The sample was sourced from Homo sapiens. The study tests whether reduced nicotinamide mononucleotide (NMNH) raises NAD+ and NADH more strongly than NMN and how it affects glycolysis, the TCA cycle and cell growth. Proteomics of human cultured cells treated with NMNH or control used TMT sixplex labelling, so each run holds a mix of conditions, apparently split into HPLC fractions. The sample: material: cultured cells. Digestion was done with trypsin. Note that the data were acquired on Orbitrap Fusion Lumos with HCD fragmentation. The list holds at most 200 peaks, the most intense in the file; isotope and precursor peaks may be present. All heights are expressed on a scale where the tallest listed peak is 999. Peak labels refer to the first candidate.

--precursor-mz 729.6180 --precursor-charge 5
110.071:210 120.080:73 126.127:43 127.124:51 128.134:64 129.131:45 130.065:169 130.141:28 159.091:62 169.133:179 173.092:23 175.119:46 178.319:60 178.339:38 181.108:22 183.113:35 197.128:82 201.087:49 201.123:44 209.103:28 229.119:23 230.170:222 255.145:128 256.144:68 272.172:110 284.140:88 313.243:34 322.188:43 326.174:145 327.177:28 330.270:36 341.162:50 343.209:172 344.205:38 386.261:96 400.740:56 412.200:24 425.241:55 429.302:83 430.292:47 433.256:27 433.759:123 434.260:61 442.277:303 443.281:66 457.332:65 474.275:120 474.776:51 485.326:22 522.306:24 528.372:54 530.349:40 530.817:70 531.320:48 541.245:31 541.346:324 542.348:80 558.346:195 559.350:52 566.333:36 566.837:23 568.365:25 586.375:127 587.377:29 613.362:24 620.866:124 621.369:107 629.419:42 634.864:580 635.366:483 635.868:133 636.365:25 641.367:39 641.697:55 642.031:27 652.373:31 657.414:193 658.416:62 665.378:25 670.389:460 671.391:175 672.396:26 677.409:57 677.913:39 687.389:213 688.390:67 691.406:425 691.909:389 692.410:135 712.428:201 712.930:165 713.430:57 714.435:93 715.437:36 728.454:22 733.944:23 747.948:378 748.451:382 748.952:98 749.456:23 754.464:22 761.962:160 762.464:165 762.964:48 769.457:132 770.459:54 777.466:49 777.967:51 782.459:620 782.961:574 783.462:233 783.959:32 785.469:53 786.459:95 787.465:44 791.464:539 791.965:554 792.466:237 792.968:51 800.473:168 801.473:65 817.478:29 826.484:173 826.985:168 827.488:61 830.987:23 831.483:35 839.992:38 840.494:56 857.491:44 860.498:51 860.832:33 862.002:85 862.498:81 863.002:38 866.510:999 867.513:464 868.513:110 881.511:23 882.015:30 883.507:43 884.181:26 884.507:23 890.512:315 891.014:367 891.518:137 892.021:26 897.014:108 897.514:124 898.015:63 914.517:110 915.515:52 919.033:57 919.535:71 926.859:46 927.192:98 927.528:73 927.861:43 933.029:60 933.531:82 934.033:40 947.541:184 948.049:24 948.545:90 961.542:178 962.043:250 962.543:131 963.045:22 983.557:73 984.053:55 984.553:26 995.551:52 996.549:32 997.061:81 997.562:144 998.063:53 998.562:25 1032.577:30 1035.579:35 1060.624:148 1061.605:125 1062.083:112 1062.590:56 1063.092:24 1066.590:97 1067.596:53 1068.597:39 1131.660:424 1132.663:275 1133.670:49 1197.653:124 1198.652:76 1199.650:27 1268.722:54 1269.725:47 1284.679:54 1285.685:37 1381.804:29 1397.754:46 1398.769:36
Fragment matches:
* 110.071 = imm H
* 120.080 = imm F
* 126.127 = reporter
* 127.124 = reporter
* 128.134 = reporter
* 129.131 = reporter
* 130.141 = reporter
* 159.091 = imm W
* 169.133 = int(PV-CO)
* 173.092 = int(AE-CO)
* 175.119 = y1
* 181.108 = int(AH-CO)
* 183.113 = int(LS-H2O)
* 197.128 = int(PV)
* 201.087 = int(AE)
* 201.123 = int(LS)
* 209.103 = int(AH)
* 229.119 = int(EV)
* 230.170 = cleaved tag
* 255.145 = y2-NH3
* 256.144 = int(PW-CO)
* 272.172 = y2
* 284.140 = int(PW)
* 322.188 = int(LAH)
* 326.174 = int(EPV)
* 327.177 = int(EPV) iso1
* 341.162 = int(PWG)
* 343.209 = y3
* 412.200 = int(PWGA)
* 425.241 = y8-NH3^2
* 429.302 = int(K[TMT6plex]A)
* 430.292 = b2
* 433.759 = y8^2
* 434.260 = y8^2 iso1
* 442.277 = y4
* 443.281 = y4 iso1
* 457.332 = int(VK[TMT6plex])
* 528.372 = int(VK[TMT6plex]A)
* 530.349 = a3
* 541.346 = y5
* 542.348 = y5 iso1
* 558.346 = b3
* 559.350 = b3 iso1
* 568.365 = int(EVK[TMT6plex]-H2O)
* 586.375 = int(EVK[TMT6plex])
* 587.377 = int(EVK[TMT6plex]) iso1
* 634.864 = b9^2
* 635.366 = b9^2 iso1
* 635.868 = b9^2 iso2
* 636.365 = b9^2 iso3
* 652.373 = y6-H2O
* 657.414 = int(AEVK[TMT6plex])
* 658.416 = int(AEVK[TMT6plex]) iso1
* 670.389 = y6
* 671.391 = y6 iso1
* 672.396 = y6 iso2
* 687.389 = b4
* 688.390 = b4 iso1
* 691.406 = b10^2
* 691.909 = b10^2 iso1
* 692.410 = b10^2 iso2
* 712.428 = y11^2
* 712.930 = y11^2 iso1
* 713.430 = y11^2 iso2
* 747.948 = b11^2
* 748.451 = b11^2 iso1
* 748.952 = b11^2 iso2
* 749.456 = b11^2 iso3
* 761.962 = y12^2
* 762.464 = y12^2 iso1
* 762.964 = y12^2 iso2
* 769.457 = y7
* 770.459 = y7 iso1
* 782.459 = b5-H2O
* 783.462 = b5-H2O iso1
* 791.464 = b12^2
* 791.965 = b12^2 iso1
* 792.466 = b12^2 iso2
* 792.968 = b12^2 iso3
* 800.473 = b5
* 801.473 = b5 iso1
* 817.478 = y13-H2O^2
* 826.484 = y13^2
* 826.985 = y13^2 iso1
* 827.488 = y13^2 iso2
* 830.987 = b13-H2O^2
* 831.483 = b13-NH3^2
* 839.992 = b13^2
* 840.494 = b13^2 iso1
* 862.002 = y14^2
* 862.498 = y14^2 iso1
* 863.002 = y14^2 iso2
* 866.510 = y8
* 867.513 = y8 iso1
* 868.513 = y8 iso2
* 881.511 = y15-H2O^2
* 882.015 = y15-H2O^2 iso1
* 890.512 = y15^2
* 891.014 = y15^2 iso1
* 891.518 = y15^2 iso2
* 892.021 = y15^2 iso3
* 926.859 = b21^3
* 927.192 = b21^3 iso1
* 927.528 = b21^3 iso2
* 927.861 = b21^3 iso3
* 933.029 = b14^2
* 933.531 = b14^2 iso1
* 934.033 = b14^2 iso2
* 947.541 = b6
* 948.545 = b6 iso1
* 961.542 = b15^2
* 962.043 = b15^2 iso1
* 962.543 = b15^2 iso2
* 963.045 = b15^2 iso3
* 983.557 = y16^2
* 984.053 = y16^2 iso1
* 984.553 = y16^2 iso2
* 995.551 = y9
* 996.549 = y9 iso1
* 997.061 = b16^2
* 997.562 = b16^2 iso1
* 998.063 = b16^2 iso2
* 998.562 = b16^2 iso3
* 1060.624 = b7
* 1066.590 = y10
* 1067.596 = y10 iso1
* 1068.597 = y10 iso2
* 1131.660 = b8
* 1132.663 = b8 iso1
* 1133.670 = b8 iso2
* 1268.722 = b9
* 1269.725 = b9 iso1
* 1381.804 = b10
Putative peptide: [TMT6plex]-SLQELFLAHILSPWGAEVK[TMT6plex]AEPVEVVAPR - 0.99
Molecular formula: C164[13C]8H273N39[15N]2O45
Calculated mass: 3643.0543 Da
Precursor error: -0.2 ppm
Cleavages seen: 27 of 28
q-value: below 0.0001
Protein: Poly [ADP-ribose] polymerase 1 (PARP1, P09874)
Position in protein: 468-496
Species: Homo sapiens
Observed mass: 3643.054 Da
Order taken from the database: S1-L2